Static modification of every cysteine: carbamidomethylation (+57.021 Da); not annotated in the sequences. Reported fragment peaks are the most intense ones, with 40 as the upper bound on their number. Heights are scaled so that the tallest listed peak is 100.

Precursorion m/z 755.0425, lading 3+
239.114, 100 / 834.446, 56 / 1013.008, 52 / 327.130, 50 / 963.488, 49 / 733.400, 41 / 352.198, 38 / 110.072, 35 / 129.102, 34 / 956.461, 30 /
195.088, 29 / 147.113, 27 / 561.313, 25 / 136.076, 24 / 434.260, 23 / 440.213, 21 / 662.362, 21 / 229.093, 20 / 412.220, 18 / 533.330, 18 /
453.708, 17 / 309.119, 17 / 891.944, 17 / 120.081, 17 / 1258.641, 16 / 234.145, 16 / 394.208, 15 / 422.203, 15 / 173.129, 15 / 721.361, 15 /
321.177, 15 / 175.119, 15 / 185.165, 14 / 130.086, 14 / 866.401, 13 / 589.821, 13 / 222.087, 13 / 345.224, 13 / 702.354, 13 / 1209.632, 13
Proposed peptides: {"THIESSGHGVDTCLHVVLSSK": "very high, 99%"}
Modifications: only the fixed ones
Precursor mass error: -0.3 ppm
Share of listed intensity explained: 49%
Protein match: Pleckstrin homology-like domain family B member 1 (PHLDB1, Q86UU1)
Species: Homo sapiens
Measured neutral mass: 2262.106 Da
Order not shown by the fragments: S5-G9, D11-V16
Peak annotations:
imm(H) 110.07
y1-H2O 129.10
y1-NH3 130.09
y1 147.11
internal GH 195.09
y2 234.15
b2 239.11
y3 321.18
b3 352.20
y4 434.26
b9 2+ 453.71
y5 533.33
y20 3+ 721.36
y17 2+ 891.94
y18 2+ 956.46
y19 2+ 1013.01
y11 1258.64

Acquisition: The sample was obtained from Homo sapiens. Experimental condition: material: kidney tissue; method: LC-MS/MS, Q Exactive HF. The digestion used trypsin. Precursor fragmentation: HCD.